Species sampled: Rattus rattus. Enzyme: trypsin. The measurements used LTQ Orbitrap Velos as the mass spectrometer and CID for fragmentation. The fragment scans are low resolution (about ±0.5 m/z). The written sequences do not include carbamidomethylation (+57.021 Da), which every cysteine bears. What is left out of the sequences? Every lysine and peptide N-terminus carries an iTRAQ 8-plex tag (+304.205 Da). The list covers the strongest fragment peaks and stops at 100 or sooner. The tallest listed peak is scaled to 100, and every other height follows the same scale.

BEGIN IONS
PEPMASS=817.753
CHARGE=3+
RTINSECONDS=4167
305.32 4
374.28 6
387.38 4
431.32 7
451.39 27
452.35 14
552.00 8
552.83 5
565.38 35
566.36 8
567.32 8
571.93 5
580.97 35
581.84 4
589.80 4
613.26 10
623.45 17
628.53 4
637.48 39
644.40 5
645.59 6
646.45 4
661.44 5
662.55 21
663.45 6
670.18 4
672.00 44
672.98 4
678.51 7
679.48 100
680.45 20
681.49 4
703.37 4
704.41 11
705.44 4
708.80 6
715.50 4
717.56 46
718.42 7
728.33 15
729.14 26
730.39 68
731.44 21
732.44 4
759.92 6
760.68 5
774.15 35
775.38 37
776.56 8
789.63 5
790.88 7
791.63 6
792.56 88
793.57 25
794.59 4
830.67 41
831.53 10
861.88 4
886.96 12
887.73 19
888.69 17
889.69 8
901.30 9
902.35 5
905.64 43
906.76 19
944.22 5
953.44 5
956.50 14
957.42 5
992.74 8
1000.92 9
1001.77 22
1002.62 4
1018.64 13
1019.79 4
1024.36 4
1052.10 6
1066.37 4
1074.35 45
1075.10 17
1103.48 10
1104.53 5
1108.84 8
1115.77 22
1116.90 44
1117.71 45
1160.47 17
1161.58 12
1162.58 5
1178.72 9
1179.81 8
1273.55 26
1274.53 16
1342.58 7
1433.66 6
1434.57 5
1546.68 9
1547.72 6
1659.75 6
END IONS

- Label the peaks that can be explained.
  451.39 is y1; 565.38 is y2; 679.48 is y3; 792.56 is y4; 905.64 is y5; 1018.64 is y6; 1178.72 is y7; 730.39 is b3; 956.50 is b5; 1103.48 is b6; 1160.47 is b7; 580.97 is b7++; 1273.55 is b8; 637.48 is b8++; 1433.66 is b9; 717.56 is b9++; 1546.68 is b10; 774.15 is b10++; 1659.75 is b11; 830.67 is b11++; 886.96 is b12++; 944.22 is b13++; 661.44 is y3-H2O; 571.93 is b7-H2O++; 1000.92 is b14++ or y14++; 566.36 is y2 isotope; 680.45 is y3 isotope; 731.44 is b3 isotope; 793.57 is y4 isotope; 906.76 is y5 isotope; 957.42 is b5 isotope; 1019.79 is y6 isotope; 1104.53 is b6 isotope; 1161.58 is b7 isotope; 1179.81 is y7 isotope; 1274.53 is b8 isotope; 1434.57 is b9 isotope; 1547.72 is b10 isotope

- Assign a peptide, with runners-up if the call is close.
  1. M[Oxidation]DYPEM[Oxidation]GLCIIINNK, probability 99%

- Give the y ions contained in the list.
  y1, y2, y3, y4, y5, y6 and y7.

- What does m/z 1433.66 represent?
  At m/z 1433.66 the ion is b9, which denotes the first 9 residues (MDYPEMGLC), charge 1+.

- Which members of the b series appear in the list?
  b3, b5, b6, b7, b8, b9, b10, b11, b12 and b13.

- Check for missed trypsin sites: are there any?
  The peptide contains none.